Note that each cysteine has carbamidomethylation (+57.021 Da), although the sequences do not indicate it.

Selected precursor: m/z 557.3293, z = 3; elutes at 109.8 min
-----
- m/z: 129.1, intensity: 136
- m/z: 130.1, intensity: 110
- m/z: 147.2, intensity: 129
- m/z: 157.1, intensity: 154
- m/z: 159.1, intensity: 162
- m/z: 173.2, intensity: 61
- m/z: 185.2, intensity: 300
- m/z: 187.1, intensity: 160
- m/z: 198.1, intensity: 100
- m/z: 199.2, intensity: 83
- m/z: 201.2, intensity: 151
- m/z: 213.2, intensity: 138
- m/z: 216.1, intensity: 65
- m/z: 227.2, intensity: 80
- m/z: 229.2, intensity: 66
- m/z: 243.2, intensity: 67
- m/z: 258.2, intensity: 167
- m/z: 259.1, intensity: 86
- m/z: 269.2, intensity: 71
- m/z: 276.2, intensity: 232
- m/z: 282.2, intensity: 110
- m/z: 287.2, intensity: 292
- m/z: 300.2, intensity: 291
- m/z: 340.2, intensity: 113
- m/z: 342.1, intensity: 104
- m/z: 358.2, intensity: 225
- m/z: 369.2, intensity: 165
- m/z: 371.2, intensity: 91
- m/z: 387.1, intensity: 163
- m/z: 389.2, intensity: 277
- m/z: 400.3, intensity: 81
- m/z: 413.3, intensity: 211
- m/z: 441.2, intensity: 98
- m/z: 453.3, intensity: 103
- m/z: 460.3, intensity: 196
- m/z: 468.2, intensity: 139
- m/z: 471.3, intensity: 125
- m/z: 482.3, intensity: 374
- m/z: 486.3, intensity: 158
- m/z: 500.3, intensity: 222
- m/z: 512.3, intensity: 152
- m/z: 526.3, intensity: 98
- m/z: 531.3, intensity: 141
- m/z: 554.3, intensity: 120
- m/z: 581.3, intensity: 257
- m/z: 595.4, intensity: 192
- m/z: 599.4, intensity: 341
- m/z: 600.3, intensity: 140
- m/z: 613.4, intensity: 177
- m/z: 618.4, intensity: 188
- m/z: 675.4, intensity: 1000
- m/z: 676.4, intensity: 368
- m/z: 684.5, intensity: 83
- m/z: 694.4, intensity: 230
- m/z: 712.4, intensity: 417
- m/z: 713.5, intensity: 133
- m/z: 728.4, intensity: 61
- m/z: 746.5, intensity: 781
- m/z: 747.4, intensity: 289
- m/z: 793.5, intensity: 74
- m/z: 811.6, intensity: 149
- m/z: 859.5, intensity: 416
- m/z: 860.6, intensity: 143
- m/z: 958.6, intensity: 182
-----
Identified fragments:
129.1: y1-H2O
147.2: y1
159.1: a2
187.1: b2
258.2: y2-H2O
276.2: y2
282.2: b3-H2O
300.2: b3
371.2: b4
389.2: y3
460.3: y4
468.2: b5-H2O
486.3: b5
531.3: y5
581.3: b6-H2O
599.4: b6
618.4: y6
675.4: y7
676.4: y7 iso1
684.5: a7
712.4: b7
713.5: b7 iso1
728.4: y8-H2O
746.5: y8
747.4: y8 iso1
793.5: b8-H2O
811.6: b8
859.5: y9
860.6: y9 iso1
958.6: y10
Leading candidate: VSLADLIVLAGSAAIEK
Confidence: 99%
Modifications: none
Mass error: -0.1 ppm
Explained intensity: 60%
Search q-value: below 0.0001
Source protein: Catalase-peroxidase 2 (katG2, A0QXX7)
Residues: 545-561
Taxon: Mycolicibacterium smegmatis
Order not shown by the fragments: V1-S2

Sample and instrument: The sample was prepared from Mycolicibacterium smegmatis. Sample conditions: material: whole cells; medium: Middlebrook 7H9; time: mid-exponential phase (OD600 0.8); genotype: wild type. Digestion enzyme: trypsin. MS used: Orbitrap Fusion. Expect fragment mass errors of up to 0.5 m/z.